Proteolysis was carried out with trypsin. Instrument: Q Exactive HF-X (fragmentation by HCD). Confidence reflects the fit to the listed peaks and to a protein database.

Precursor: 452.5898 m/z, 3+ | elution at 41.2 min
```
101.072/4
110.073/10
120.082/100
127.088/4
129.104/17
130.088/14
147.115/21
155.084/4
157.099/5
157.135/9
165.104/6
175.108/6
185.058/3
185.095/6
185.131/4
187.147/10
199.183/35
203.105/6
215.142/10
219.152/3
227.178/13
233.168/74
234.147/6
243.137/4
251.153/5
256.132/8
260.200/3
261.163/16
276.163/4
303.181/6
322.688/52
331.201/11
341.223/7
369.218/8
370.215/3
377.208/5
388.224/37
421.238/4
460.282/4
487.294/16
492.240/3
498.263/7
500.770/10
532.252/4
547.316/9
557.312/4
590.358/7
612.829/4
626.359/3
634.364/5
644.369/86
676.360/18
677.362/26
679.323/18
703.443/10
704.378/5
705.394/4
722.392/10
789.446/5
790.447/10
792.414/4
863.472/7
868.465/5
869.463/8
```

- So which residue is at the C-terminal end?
  K, that is, lysine.

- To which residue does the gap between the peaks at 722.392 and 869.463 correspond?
  A difference of 147.071 is observed; it matches phenylalanine (F), residue mass 147.068.

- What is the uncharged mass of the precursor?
  Multiplying (m/z − 1.00728) by 3 gives a neutral mass of 1354.748 Da.

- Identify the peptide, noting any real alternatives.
  LELHGTAFVGPSK
Conf.: confident

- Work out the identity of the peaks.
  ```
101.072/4 n/a
110.073/10 immonium H
120.082/100 immonium F
127.088/4 n/a
129.104/17 y1-H2O+
130.088/14 y1-NH3+
147.115/21 y1+
155.084/4 n/a
157.099/5 y3-H2O++
157.135/9 n/a
165.104/6 n/a
175.108/6 n/a
185.058/3 n/a
185.095/6 n/a
185.131/4 n/a
187.147/10 n/a
199.183/35 n/a
203.105/6 n/a
215.142/10 a2+
219.152/3 n/a
227.178/13 n/a
233.168/74 n/a
234.147/6 y2+
243.137/4 b2+
251.153/5 n/a
256.132/8 n/a
260.200/3 n/a
261.163/16 n/a
276.163/4 n/a
303.181/6 n/a
322.688/52 n/a
331.201/11 y3+
341.223/7 n/a
369.218/8 n/a
370.215/3 y4-H2O+
377.208/5 n/a
388.224/37 y4+
421.238/4 n/a
460.282/4 n/a
487.294/16 y5+
492.240/3 n/a
498.263/7 n/a
500.770/10 y10++
532.252/4 n/a
547.316/9 n/a
557.312/4 y11++
590.358/7 n/a
612.829/4 y12-H2O++
626.359/3 n/a
634.364/5 y6+
644.369/86 n/a
676.360/18 n/a
677.362/26 n/a
679.323/18 n/a
703.443/10 n/a
704.378/5 b7-H2O+
705.394/4 n/a
722.392/10 b7+
789.446/5 n/a
790.447/10 n/a
792.414/4 n/a
863.472/7 y9+
868.465/5 n/a
869.463/8 b8+
```

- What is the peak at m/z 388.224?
  Ion y4+ is the peak at m/z 388.224: the last 4 residues (GPSK), charge 1+.

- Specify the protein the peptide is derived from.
  Cell division protein FtsA (ftsA, A0AB35FZ09, Leuconostoc gelidum), residues 152 to 164 (not unique: other genes encoding it, 1).